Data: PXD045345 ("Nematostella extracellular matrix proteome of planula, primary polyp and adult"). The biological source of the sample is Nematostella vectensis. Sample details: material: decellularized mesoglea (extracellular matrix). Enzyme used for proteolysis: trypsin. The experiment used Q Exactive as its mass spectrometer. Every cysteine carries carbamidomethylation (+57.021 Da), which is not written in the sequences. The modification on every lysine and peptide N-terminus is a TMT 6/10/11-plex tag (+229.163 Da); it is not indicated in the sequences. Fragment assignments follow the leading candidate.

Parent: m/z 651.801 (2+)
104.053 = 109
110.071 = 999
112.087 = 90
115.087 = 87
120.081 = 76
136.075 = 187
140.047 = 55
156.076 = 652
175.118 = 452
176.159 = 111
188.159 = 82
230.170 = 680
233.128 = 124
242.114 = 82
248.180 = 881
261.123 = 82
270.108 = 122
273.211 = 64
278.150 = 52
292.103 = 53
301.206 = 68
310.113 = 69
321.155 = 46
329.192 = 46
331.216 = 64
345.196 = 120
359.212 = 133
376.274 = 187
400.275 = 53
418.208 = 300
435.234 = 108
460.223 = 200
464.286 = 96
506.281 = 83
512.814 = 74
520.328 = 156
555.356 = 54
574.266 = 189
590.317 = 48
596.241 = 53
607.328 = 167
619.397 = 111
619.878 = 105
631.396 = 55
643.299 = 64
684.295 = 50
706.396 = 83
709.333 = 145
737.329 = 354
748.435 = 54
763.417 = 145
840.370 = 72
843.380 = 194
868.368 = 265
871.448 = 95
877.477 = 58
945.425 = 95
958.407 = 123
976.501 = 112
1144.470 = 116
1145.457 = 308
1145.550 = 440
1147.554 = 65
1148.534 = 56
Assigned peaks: 175.118 is y1, 435.234 is y3, 843.380 is y6, 958.407 is y7, 345.196 is b1, 460.223 is b2, 574.266 is b3, 737.329 is b4, 868.368 is b5, 321.155 is y2-NH3, 418.208 is y3-NH3, 709.333 is a4, 840.370 is a5, 104.053 is Imm-M, 112.087 is Imm-R-NH3, 136.075 is Imm-Y, 230.170 is whole tag
Putative peptide: DDNYMPYR
Estimated probability: 99%
Next best: nothing close
PTMs: only the fixed ones
Molecular formula: C54[13C]4H84N13[15N]O18S
Calculated monoisotopic mass: 1301.5913 Da
Protein: E3 ubiquitin-protein ligase HECTD3 (NEMVEDRAFT_v1g100379, A7S172)
Location: 134-141